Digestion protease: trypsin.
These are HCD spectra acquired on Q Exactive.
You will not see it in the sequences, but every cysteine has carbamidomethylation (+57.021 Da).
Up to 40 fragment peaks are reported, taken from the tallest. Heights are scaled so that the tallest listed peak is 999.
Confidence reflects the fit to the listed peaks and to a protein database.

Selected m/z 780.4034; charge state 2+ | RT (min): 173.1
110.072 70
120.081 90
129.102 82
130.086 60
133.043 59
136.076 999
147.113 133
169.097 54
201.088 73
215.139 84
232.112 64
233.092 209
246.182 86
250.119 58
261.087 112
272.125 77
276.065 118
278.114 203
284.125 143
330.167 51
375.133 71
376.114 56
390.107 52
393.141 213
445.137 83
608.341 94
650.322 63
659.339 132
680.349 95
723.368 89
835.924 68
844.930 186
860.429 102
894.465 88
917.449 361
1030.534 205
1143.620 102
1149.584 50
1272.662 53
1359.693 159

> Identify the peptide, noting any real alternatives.
SLSELLGHDSFQVK (prob. 99%)

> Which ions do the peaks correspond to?
imm. H (110.07); imm. F (120.08); y1-H2O (129.10); y1-NH3 (130.09); y1 (147.11); y2 (246.18); internal LSE (330.17); y5 (608.34); y12^2 (680.35); y6 (723.37); y7 (860.43); y8 (917.45); y9 (1030.53); y10 (1143.62); y11 (1272.66); y12 (1359.69)

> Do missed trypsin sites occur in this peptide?
It has none.

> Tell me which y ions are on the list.
y1, y2, y5, y6, y7, y8, y9, y10, y11 and y12.